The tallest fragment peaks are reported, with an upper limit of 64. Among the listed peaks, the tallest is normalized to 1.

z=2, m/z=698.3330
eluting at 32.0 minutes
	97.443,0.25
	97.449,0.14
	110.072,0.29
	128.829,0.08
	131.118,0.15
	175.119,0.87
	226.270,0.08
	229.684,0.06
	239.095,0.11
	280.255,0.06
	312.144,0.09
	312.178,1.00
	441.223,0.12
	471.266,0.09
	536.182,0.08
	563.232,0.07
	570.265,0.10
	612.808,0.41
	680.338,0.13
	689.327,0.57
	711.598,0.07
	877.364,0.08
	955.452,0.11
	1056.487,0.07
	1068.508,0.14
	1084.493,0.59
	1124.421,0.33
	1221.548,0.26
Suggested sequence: (ac)-EREQQIEEHR
Est. probability: 70%
Competing matches: none in contention
Neutral mass: 1394.651 Da
Peak identities: 175.12 y1+ | 312.18 y2+ | 441.22 y3+ | 570.27 y4+ | 1068.51 y8+ | 612.81 y9++ | 955.45 b7+ | 1084.49 b8+ | 1221.55 b9+ | 689.33 p-H2O++ | 110.07 H immonium

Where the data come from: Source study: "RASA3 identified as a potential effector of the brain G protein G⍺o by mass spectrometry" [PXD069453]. Source organism: Mus musculus. The digesting enzyme was trypsin. Spectra from Q Exactive Plus, fragmentation method HCD.